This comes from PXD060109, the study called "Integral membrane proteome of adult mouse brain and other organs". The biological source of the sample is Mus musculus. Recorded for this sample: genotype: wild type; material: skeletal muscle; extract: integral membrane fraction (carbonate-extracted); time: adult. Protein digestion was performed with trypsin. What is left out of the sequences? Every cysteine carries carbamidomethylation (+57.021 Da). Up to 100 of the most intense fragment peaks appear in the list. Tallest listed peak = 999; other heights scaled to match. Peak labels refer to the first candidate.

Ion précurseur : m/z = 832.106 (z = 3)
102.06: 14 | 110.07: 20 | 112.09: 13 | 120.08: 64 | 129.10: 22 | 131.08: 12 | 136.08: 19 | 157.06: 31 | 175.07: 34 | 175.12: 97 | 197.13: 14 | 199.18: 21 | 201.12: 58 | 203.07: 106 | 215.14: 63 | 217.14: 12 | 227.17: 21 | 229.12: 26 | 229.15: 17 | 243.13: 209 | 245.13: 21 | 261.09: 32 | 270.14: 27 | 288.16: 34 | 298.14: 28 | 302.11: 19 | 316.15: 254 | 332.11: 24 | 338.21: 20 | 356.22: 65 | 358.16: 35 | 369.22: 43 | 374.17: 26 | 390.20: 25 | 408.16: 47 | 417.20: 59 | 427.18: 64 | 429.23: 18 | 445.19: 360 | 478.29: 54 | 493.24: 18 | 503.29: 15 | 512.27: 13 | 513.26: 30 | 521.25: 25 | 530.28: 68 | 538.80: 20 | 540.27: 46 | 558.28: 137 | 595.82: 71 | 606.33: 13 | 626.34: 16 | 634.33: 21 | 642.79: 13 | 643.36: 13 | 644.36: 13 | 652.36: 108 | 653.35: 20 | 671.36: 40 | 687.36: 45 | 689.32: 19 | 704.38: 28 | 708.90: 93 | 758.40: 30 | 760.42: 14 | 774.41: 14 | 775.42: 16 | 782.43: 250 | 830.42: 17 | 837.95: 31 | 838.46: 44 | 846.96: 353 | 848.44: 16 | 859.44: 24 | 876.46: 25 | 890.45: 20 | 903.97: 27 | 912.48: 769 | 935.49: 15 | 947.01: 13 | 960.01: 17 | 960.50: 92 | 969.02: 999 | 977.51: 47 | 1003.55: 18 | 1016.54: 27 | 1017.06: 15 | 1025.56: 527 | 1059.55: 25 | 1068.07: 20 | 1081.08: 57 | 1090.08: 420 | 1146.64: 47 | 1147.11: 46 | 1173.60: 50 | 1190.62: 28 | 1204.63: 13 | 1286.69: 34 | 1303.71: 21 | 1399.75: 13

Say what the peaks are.
m/z 969.02: y16++
m/z 912.48: y15++
m/z 1025.56: y17++
m/z 1090.08: y18++
m/z 445.19: b4
m/z 846.96: y14++
m/z 316.15: b3
m/z 782.43: y13++
m/z 243.13: int(IE)
m/z 558.28: b5
m/z 652.36: y11++
m/z 203.07: b2
m/z 175.12: y1
m/z 708.90: y12++
m/z 960.50: y8-NH3
m/z 595.82: y10++
m/z 530.28: y9-NH3++
m/z 356.22: int(IEI)
m/z 427.18: b4-H2O
m/z 120.08: imm F
m/z 215.14: int(IE-CO)
m/z 417.20: a4
m/z 201.12: int(VT)
m/z 1081.08: y18-H2O++
m/z 478.29: y3
m/z 408.16: int(MEF)
m/z 977.51: y8
m/z 540.27: b5-H2O
m/z 687.36: y5-NH3
m/z 671.36: b6
m/z 358.16: int(DIE)
m/z 175.07: a2
m/z 288.16: a3
m/z 261.09: int(ME)
m/z 837.95: y14-H2O++
m/z 758.40: y6-NH3
m/z 1190.62: y10
m/z 704.38: y5
m/z 298.14: b3-H2O
m/z 270.14: int(TAP)
m/z 903.97: y15-NH3++
m/z 374.17: int(LME)
m/z 229.12: int(DI)
m/z 390.20: int(EFL)
m/z 876.46: y7
m/z 1059.55: y9-NH3
m/z 859.44: y7-NH3
m/z 245.13: int(LM)
m/z 1303.71: y11
m/z 199.18: int(IL-CO)
m/z 227.17: int(IL)
m/z 338.21: int(IEI-H2O)
m/z 538.80: y9++
m/z 653.35: b6-H2O
m/z 960.01: y16-H2O++
m/z 775.42: y6
m/z 503.29: int(EFLL)
m/z 1017.06: y17-NH3++
m/z 102.06: imm E
m/z 112.09: imm R-NH3
m/z 643.36: y11-H2O++
m/z 217.14: int(LM-CO)

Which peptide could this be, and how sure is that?
1. SDIEILMEFLLNVTTAPEFRR (confidence 99%)

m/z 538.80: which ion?
m/z 538.80 is due to y9++, that is, the last 9 residues (VTTAPEFRR), charge 2+.

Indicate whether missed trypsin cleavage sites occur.
1 found, after R20.